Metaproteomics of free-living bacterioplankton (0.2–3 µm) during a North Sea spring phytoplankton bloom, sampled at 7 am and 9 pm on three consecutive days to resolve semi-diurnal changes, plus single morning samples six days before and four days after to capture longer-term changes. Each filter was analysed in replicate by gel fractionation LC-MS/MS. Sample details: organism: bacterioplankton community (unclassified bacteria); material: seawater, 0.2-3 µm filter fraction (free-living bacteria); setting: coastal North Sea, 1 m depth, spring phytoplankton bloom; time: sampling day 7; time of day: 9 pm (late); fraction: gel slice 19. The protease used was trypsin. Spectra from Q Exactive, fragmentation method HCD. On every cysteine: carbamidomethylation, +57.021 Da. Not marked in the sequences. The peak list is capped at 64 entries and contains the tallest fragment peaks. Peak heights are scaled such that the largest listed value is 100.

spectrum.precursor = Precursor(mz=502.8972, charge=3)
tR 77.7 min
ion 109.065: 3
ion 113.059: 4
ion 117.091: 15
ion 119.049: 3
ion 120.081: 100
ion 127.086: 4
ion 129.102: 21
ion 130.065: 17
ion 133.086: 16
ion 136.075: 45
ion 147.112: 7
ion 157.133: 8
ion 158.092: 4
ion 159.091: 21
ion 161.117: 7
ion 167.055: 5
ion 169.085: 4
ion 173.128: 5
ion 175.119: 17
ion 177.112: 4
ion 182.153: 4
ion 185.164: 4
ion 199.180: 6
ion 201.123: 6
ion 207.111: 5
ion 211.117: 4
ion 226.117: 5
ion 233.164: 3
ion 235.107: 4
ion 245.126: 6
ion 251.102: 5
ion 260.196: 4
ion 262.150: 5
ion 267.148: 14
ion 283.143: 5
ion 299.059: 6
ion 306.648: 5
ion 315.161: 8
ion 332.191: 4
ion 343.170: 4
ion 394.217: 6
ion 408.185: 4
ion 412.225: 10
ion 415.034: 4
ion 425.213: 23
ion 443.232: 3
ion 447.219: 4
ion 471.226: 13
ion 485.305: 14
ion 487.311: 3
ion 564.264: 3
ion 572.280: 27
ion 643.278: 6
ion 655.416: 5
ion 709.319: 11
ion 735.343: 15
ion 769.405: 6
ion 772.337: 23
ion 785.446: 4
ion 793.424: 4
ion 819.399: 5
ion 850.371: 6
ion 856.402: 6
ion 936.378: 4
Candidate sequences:
- ARDQWDYFYSR (99%)
Mods: none
Chemical formula: C69H91N19O20
Mass error: +0.7 ppm
Cleavages seen: 8 of 10
Precursor neutral mass: 1505.670 Da
Stretches of unproven order: A1-D3
Fragment ions:
- y1 +R, 175.119
- y2 +S, 262.150
- y3 +Y, 425.213
- y4 +F, 572.280
- y5 +Y, 735.343
- y6 +D, 850.371
- b3 +ARD, 343.170
- b4 +Q, 471.226
- b6 +WD, 772.337
- y1-NH3, 158.092
- y2-NH3, 245.126
- y3-NH3, 408.185
- y10-H2O^2, 709.319
- b2-NH3, 211.117
- a4, 443.232
- internal YS, 251.102
- imm. F, 120.081
- imm. Y, 136.075
- imm. W, 159.091